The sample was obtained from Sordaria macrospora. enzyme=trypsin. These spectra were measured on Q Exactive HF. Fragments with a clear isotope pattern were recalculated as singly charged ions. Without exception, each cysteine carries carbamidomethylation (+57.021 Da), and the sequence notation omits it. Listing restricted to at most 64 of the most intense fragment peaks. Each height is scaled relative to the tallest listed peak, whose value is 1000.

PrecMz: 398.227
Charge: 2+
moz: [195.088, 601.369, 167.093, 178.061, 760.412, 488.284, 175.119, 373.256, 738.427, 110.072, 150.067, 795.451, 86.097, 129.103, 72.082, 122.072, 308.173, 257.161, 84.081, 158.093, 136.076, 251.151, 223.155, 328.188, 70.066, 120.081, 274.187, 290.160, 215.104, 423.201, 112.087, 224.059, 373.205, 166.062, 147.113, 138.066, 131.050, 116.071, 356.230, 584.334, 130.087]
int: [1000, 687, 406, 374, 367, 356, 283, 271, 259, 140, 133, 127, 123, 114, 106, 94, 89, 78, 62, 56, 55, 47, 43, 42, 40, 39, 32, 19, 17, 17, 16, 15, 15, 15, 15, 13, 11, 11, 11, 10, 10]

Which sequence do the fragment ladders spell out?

Since the precursor at m/z 398.227 has charge 2+, its neutral mass is 794.439 Da.

y-ion series, C-terminus onward, starting at 19.018 (water plus a proton):
y1 175.119: +156.101 = R
y2 274.187: +99.068 = V
y3 373.256: +99.069 = V
y4 488.284: +115.028 = D
y5 601.369: +113.085 = L/I
y6 738.427: +137.058 = H
The last y ion falls 57.02 short of MH+, which corresponds to G

The b series is read from the N-terminus and starts from a proton (1.007):
b2 195.088: +194.081 = maybe G + H; order not shown
b3 308.173: +113.085 = L/I
b4 423.201: +115.028 = D
From the final b ion to the whole peptide (MH+ minus water): 354.24 = an unread stretch

The matching peptide is GHLDVVR; 794.440 Da is its calculated mass. The mass differences alone cannot distinguish L from I.

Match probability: 0.99
Fragment ions: {"175.12": "y_1 +R", "274.19": "y_2 +V", "373.26": "y_3 +V", "488.28": "y_4 +D", "601.37": "y_5 +L", "738.43": "y_6 +H", "195.09": "b_2 +GH", "308.17": "b_3 +L", "423.20": "b_4 +D", "158.09": "y_1-NH3", "257.16": "y_2-NH3", "356.23": "y_3-NH3", "290.16": "b_3-H2O", "167.09": "a_2", "795.45": "parent", "215.10": "int. DV", "223.16": "int. HL-CO", "251.15": "int. HL", "328.19": "int. LDV", "72.08": "imm(V)", "86.10": "imm(L/I)", "110.07": "imm(H)", "112.09": "imm(R-NH3)"}